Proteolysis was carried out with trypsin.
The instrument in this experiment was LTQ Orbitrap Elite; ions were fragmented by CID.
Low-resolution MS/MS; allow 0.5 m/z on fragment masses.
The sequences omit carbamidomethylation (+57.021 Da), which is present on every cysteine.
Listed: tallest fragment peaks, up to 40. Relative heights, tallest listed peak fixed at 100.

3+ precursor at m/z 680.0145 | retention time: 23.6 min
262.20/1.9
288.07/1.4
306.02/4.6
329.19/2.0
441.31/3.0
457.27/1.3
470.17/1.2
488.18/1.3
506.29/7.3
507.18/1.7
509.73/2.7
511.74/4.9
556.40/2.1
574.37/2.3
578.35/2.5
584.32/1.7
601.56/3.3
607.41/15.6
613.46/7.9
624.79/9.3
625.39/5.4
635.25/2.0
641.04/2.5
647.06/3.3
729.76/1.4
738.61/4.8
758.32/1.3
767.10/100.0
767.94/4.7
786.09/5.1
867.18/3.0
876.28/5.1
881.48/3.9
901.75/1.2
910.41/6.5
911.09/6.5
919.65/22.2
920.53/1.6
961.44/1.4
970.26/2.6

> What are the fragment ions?
329.19  y3
441.31  y8++
506.29  b4
507.18  b4 M+1
509.73  y9++
556.40  y5
574.37  y10++
607.41  y16-H2O+++
624.79  y11++
738.61  y13++
767.10  y14++
876.28  y15++
881.48  y8
919.65  y16++
970.26  y17++

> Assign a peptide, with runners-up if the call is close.
VTSW[Dioxidation]GQVTEHPVEVKPGR (0.90)

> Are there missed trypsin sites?
No missed cleavages.

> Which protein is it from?
Lipoprotein (MXAN_5683, Q1D0K2, Myxococcus xanthus), residues 392 to 409.